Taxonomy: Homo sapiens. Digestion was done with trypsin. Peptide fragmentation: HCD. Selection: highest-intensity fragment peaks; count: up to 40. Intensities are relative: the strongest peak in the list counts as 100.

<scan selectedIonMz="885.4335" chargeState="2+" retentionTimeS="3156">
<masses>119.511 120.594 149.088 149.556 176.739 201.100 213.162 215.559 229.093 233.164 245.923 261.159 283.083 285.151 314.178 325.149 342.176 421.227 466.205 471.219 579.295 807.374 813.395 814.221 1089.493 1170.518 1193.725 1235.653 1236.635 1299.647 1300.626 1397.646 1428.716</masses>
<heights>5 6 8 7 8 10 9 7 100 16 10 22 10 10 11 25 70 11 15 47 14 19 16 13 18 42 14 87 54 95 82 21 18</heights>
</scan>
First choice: NNLEPLFEAYLGSM(ox)R, probability 99%
Modifications: oxidation on M14 | Calculated monoisotopic mass: 1768.8454 Da | Explained intensity: 51% | Cleavages seen: 7 of 14 | Protein: Keratin, type II cytoskeletal 79 (KRT79, Q5XKE5) | Location: 189-203 | Protein's organism: Homo sapiens | Order not fixed by the main ion series: P5-L6, F7-E8, A9-Y10, G12-R15
Ions assigned:
a2 201.100
b2 229.093
internal LF-CO 233.164
internal LF 261.159
a3 314.178
b3-NH3 325.149
b3 342.176
y4 466.205
b4 471.219
y5 579.295
y7 813.395
y9 1089.493
y11 1299.647